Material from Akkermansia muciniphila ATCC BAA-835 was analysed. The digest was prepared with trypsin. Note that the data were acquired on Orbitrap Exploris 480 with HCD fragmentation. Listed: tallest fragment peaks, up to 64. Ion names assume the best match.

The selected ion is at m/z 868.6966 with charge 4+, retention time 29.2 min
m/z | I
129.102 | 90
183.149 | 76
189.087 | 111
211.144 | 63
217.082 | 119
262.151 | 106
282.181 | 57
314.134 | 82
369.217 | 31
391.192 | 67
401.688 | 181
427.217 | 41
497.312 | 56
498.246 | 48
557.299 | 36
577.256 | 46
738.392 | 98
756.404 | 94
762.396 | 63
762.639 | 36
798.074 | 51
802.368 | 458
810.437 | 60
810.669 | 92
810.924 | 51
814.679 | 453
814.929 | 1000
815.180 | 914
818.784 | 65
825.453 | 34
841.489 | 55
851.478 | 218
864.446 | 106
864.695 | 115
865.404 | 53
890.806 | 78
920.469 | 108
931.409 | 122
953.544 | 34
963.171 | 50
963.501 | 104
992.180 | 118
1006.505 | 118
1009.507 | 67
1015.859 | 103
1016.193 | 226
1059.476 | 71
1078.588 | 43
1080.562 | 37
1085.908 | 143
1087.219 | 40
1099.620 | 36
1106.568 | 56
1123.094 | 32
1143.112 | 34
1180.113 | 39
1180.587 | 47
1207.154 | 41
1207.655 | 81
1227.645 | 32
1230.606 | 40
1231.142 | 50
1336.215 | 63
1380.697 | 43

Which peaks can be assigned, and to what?
ion	m/z
a2	189.087
b2	217.082
y2	262.151
int PIA	282.181
b3	314.134
y3	391.192
y7++	401.688
b4	427.217
int PIASK	497.312
b5	498.246
b11++	557.299
y5	577.256
b21+++	762.396
y7	802.368
y29++++	814.679
y29++++ iso1	814.929
y29++++ iso2	815.180
precursor-NH3++++	864.446
precursor-NH3++++ iso1	864.695
b24+++	890.806
y24+++	920.469
y8	931.409
y25+++	963.171
y25+++ iso1	963.501
y26+++	992.180
y17++	1006.505
y27+++	1015.859
y27+++ iso1	1016.193
y9	1059.476
b20++	1078.588
y29+++	1085.908
y19++	1106.568
b21++	1143.112
y20++	1180.113
b22++	1207.154
b22++ iso1	1207.655
y21++	1230.606

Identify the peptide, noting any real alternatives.
SEPIASKGEITFSLPVRTLEEKQEPQADESR (prob. 99%)